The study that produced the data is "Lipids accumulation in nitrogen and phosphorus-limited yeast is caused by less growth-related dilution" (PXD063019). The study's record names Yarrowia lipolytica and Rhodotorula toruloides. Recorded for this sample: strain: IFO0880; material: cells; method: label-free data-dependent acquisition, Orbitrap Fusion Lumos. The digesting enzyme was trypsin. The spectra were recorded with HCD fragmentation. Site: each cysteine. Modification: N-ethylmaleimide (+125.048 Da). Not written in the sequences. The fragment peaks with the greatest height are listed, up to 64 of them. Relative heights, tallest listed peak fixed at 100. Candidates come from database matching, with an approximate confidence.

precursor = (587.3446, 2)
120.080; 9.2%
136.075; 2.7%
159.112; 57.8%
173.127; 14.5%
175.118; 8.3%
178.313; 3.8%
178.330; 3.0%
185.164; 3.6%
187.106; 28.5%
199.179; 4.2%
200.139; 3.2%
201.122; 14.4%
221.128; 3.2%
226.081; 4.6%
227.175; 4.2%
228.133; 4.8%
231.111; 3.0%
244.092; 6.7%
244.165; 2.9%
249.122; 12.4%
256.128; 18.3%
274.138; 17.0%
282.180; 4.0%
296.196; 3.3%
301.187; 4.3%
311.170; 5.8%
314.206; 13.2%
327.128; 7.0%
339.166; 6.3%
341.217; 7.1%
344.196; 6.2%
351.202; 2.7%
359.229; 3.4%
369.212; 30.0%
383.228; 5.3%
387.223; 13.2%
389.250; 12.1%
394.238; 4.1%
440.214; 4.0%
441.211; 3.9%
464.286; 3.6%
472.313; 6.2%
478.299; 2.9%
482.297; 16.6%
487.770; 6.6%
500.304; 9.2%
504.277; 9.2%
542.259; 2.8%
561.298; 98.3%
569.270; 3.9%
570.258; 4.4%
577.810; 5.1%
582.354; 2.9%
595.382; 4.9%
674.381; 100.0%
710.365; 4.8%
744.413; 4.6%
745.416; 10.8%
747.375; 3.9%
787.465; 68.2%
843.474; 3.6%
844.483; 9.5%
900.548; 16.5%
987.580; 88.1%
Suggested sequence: SVSLLLGDTIR
How sure: 0.99
PTMs: none; Calculated monoisotopic mass: 1172.6765 Da; Error: -1.6 ppm; Matched intensity: 78%; Cleavages seen: 8 of 10
Assignments: 159.112 a2 | 173.127 int(SL-CO) | 175.118 y1 | 187.106 b2 | 199.179 int(LL-CO) | 201.122 int(SL) | 227.175 int(LL) | 256.128 b3-H2O | 274.138 b3 | 296.196 int(SLL-H2O) | 314.206 int(SLL) | 359.229 a4 | 369.212 b4-H2O | 387.223 b4 | 389.250 y3 | 394.238 y7^2 | 472.313 a5 | 482.297 b5-H2O | 500.304 b5 | 504.277 y4 | 561.298 y5 | 595.382 b6-H2O | 674.381 y6 | 787.465 y7 | 900.548 y8 | 987.580 y9